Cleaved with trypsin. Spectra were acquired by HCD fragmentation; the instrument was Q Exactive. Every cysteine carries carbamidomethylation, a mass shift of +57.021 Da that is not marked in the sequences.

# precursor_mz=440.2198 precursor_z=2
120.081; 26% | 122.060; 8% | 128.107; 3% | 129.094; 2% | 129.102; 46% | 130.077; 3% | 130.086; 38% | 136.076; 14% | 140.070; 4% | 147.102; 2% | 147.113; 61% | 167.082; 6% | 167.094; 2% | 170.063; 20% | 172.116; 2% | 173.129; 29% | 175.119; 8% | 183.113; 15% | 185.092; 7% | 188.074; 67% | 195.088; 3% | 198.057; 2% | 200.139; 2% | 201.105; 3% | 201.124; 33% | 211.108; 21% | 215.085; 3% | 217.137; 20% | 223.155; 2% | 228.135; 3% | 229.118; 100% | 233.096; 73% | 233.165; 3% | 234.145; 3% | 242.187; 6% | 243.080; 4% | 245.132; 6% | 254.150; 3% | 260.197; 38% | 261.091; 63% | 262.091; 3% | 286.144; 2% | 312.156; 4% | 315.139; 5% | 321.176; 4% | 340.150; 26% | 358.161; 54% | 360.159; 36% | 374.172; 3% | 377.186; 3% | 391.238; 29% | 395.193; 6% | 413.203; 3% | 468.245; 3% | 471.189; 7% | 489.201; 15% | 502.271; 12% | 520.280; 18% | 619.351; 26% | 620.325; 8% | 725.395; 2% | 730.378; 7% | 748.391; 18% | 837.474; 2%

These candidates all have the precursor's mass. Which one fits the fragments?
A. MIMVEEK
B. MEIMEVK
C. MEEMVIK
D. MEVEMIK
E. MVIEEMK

D fits best. Number of matched b and y ions: 3 for A, 5 for B, 5 for C, 9 for D and 2 for E.

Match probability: 99%
Peaks accounted for: y1-H2O = 129.102, y1-NH3 = 130.086, y1 = 147.113, internal EV-CO = 201.124, internal EV-H2O = 211.108, internal MI-CO = 217.137, internal EV = 229.118, a2 = 233.096, y2-H2O = 242.187, b2-H2O = 243.080, internal MI = 245.132, y2 = 260.197, b2 = 261.091, internal EVE-H2O = 340.150, internal EVE = 358.161, b3 = 360.159, internal EMI = 374.172, y3 = 391.238, b4-H2O = 471.189, b4 = 489.201, y4-H2O = 502.271, y4 = 520.280, y5 = 619.351, y6-H2O = 730.378, y6 = 748.391